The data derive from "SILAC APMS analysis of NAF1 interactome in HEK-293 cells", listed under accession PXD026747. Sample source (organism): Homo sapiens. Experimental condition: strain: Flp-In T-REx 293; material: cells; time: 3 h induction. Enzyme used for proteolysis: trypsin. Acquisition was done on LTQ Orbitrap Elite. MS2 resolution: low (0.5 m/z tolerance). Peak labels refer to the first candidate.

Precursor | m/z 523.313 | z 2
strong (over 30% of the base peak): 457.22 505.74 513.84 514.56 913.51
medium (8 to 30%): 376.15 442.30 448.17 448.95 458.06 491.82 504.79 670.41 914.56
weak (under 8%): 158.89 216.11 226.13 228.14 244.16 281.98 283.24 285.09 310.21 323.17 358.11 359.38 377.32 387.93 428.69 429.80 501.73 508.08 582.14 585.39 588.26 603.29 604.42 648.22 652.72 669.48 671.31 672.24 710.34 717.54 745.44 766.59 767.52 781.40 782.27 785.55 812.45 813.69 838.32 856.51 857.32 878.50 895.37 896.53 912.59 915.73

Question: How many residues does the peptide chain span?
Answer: It contains 9 residues.

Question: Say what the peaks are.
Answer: 442.30 (y3 +R(+6.02)EK(+4.03)), 670.41 (y5 +LD), 785.55 (y6 +D), 856.51 (y7 +A), 428.69 (y7 2+), 913.51 (y8 +G), 457.22 (y8 2+), 376.15 (b4), 604.42 (b6 +LD), 244.16 (b3-NH3), 358.11 (b4-H2O), 448.17 (b8 2+ or y8-H2O 2+), 514.56 (precursor-H2O 2+), 377.32 (b4 iso1), 671.31 (y5 iso1), 857.32 (y7 iso1), 914.56 (y8 iso1)

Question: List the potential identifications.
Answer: K(+4.03)GADLDR(+6.02)EK(+4.03)
Chance of being right: 99%

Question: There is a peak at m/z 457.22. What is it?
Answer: m/z 457.22 corresponds to y8 2+, i.e. the last 8 residues (GADLDREK), charge 2+.

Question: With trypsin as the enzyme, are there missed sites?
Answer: Zero.